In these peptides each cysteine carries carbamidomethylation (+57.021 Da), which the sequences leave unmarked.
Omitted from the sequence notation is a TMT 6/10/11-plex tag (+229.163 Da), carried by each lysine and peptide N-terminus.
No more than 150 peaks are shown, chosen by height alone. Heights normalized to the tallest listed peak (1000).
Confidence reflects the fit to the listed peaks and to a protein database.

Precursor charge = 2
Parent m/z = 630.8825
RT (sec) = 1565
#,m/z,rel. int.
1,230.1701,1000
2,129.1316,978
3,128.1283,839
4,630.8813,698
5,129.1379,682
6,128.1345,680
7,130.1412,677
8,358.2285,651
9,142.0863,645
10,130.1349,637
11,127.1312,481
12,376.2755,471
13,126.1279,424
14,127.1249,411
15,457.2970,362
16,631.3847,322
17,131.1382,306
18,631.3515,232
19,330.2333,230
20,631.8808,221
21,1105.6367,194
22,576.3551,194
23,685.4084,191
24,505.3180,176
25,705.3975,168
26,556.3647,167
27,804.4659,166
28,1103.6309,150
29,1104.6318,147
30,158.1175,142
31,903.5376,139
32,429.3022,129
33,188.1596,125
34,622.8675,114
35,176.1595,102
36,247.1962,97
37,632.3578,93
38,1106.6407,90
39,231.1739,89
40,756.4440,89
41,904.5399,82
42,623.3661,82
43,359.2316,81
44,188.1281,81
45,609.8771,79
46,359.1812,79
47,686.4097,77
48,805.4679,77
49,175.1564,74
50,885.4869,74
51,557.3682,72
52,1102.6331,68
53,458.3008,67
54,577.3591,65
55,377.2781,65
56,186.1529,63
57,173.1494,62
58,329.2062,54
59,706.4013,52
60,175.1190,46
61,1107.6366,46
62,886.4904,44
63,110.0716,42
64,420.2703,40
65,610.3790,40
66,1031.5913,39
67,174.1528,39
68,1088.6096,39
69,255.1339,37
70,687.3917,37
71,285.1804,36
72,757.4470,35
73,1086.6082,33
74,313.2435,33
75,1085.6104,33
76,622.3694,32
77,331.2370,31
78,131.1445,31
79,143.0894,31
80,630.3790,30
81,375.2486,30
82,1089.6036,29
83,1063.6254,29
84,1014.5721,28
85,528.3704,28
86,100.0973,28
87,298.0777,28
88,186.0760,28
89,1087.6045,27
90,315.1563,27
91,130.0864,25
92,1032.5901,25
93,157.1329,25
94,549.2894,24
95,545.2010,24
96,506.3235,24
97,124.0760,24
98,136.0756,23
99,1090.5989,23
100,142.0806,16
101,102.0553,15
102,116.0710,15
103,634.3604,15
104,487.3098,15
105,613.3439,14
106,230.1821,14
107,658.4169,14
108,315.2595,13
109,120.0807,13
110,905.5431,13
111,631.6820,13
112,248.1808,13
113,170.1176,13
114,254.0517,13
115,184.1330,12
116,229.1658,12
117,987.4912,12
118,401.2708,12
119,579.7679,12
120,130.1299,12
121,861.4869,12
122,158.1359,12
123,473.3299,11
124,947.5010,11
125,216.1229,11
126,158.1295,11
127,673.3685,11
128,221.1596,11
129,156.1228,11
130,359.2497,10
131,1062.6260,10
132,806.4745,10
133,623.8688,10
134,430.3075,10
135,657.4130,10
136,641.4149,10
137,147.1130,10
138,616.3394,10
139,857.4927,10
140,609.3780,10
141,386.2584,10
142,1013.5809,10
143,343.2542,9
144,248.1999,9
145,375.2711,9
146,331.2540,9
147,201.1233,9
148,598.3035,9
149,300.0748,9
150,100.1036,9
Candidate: QVVEAEK (prob. 99%)
Bonds covered: 6 of 6; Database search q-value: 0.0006; Source protein: SEC23-interacting protein (Sec23ip, G3X928); Observed mass: 1259.750 Da
Peaks accounted for: 102.0553 = immonium E; 126.1279 = tag reporter; 127.1249 = tag reporter; 127.1312 = tag reporter; 128.1283 = tag reporter; 128.1345 = tag reporter; 129.1316 = tag reporter; 129.1379 = tag reporter; 130.1299 = tag reporter; 130.1349 = tag reporter; 130.1412 = tag reporter; 131.1382 = tag reporter; 131.1445 = tag reporter; 230.1701 = cleaved tag; 231.1739 = cleaved tag+i; 330.2333 = a(1); 331.2370 = a(1)+i; 358.2285 = b(1); 359.2316 = b(1)+i; 359.2497 = y(1)-NH3; 376.2755 = y(1); 377.2781 = y(1)+i; 429.3022 = a(2); 430.3075 = a(2)+i; 457.2970 = b(2); 458.3008 = b(2)+i; 487.3098 = y(2)-H2O; 505.3180 = y(2); 506.3235 = y(2)+i; 528.3704 = a(3); 556.3647 = b(3); 557.3682 = b(3)+i; 576.3551 = y(3); 577.3591 = y(3)+i; 622.3694 = parent-NH3(2+); 630.8813 = parent(2+); 631.3847 = parent(2+)+i; 631.8808 = parent(2+)+2i; 657.4130 = a(4); 685.4084 = b(4); 686.4097 = b(4)+i; 687.3917 = y(4)-H2O; 705.3975 = y(4); 706.4013 = y(4)+i; 756.4440 = b(5); 757.4470 = b(5)+i; 804.4659 = y(5); 805.4679 = y(5)+i; 806.4745 = y(5)+2i; 857.4927 = a(6); 885.4869 = b(6); 886.4904 = b(6)+i; 903.5376 = y(6); 904.5399 = y(6)+i; 905.5431 = y(6)+2i

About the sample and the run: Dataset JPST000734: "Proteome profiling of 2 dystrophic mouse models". Sample origin: Mus musculus. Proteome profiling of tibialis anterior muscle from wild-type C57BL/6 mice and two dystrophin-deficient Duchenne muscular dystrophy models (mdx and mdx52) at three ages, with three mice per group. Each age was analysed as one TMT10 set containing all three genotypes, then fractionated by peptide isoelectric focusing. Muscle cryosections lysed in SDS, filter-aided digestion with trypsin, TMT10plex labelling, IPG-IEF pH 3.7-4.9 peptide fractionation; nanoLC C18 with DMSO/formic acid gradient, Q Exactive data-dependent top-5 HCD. The sample: strain: C57BL/6 background; material: tibialis anterior muscle; health: mixed: healthy and Duchenne muscular dystrophy models; multiplexed genotypes: wild type, mdx, mdx52 (3 mice each); fraction: IEF fraction 58. The peptides result from digestion with trypsin. Which instrument and fragmentation? Q Exactive and HCD.